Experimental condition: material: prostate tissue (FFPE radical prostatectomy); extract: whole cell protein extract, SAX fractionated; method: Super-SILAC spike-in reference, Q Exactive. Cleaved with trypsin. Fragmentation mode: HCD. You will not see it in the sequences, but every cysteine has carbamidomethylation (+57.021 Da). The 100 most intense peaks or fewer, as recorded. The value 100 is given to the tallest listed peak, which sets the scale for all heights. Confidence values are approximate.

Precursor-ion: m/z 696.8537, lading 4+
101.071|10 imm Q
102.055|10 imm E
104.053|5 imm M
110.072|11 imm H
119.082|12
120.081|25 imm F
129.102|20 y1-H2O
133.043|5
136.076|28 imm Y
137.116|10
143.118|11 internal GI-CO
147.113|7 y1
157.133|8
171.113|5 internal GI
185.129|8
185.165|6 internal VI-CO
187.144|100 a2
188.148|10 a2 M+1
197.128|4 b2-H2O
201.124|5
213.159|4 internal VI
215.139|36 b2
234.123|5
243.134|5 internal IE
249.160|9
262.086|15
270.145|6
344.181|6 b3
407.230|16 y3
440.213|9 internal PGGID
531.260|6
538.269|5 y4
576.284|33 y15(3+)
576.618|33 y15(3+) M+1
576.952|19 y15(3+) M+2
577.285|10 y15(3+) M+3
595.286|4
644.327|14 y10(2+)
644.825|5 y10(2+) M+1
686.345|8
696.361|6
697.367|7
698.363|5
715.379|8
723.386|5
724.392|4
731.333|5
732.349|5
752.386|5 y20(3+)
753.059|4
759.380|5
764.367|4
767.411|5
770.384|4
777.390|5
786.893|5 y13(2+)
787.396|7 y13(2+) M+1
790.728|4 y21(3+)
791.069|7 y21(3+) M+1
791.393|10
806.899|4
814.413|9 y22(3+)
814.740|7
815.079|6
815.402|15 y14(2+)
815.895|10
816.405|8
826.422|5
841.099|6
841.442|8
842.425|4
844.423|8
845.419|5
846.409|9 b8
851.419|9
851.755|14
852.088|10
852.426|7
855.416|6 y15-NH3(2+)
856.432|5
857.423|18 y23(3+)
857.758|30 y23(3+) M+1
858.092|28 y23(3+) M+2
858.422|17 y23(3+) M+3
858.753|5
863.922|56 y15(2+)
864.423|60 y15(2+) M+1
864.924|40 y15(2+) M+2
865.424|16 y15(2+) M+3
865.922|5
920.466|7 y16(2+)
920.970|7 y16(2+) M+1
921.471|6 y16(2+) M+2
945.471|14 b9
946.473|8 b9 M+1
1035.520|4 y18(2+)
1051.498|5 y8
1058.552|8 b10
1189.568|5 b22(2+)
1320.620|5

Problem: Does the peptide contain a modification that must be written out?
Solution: The answer is yes: deamidation on N5.

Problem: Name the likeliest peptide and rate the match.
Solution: TIEAN(deam)GKMVIPGGIDVHTHFQMPYK
Certainty: very strong, 99%

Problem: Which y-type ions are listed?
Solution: y1, y3, y4, y8, y10, y13, y14, y15, y16, y18, y20, y21, y22 and y23.